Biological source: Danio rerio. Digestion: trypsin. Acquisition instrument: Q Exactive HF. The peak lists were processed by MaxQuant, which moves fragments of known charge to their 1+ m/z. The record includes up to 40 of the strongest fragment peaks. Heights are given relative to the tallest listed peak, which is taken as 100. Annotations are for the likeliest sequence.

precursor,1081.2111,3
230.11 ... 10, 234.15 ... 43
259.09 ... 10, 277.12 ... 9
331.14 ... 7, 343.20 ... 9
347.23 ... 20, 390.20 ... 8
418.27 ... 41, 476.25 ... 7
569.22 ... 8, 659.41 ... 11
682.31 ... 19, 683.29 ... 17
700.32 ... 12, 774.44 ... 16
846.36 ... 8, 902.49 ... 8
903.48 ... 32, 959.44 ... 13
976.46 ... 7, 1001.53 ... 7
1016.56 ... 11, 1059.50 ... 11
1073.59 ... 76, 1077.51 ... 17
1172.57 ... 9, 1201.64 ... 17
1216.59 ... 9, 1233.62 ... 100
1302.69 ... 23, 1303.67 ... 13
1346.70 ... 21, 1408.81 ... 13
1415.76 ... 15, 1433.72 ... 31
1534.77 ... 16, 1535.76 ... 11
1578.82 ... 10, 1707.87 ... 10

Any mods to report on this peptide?
Yes, the following: carbamidomethylation on C18.

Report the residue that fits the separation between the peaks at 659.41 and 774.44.
Between the peaks lies a gap of 115.03, matching aspartate (D), for which the residue mass is 115.03.

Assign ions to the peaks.
234.15 -> y2 +SK; 347.23 -> y3 +L; 418.27 -> y4 +A; 659.41 -> y6 +QI; 774.44 -> y7 +D; 903.48 -> y8 +E; 1016.56 -> y9 +L; 1073.59 -> y10 +G; 1233.62 -> y11 +C[Carbamidomethyl]; 1346.70 -> y12 +I; 1433.72 -> y13 +S; 1534.77 -> y14 +T; 259.09 -> b2 +EE; 700.32 -> b6; 976.46 -> b8 +YL; 1077.51 -> b9 +T; 1707.87 -> b14; 1216.59 -> y11-NH3; 569.22 -> b5-H2O; 682.31 -> b6-H2O; 683.29 -> b6-NH3; 846.36 -> b7-NH3; 959.44 -> b8-NH3; 1059.50 -> b9-H2O; 1172.57 -> b10-H2O; 230.11 -> internal QT; 277.12 -> internal FE; 331.14 -> internal IC[Carbamidomethyl]G; 343.20 -> internal LQT; 390.20 -> internal LFE

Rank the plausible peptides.
#1 EEVDNLYLTLFELQTSIC[Carbamidomethyl]GLEDQIALSK: 99%

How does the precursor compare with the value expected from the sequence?
Calculated m/z: 1081.2110; error: +0.1 ppm.

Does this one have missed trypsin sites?
It has none.

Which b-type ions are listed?
b2, b6, b8, b9 and b14.

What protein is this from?
Uncharacterized protein LOC566445 (si:dkey-183i3.5, A0AB13A9X0), residues 268 to 295.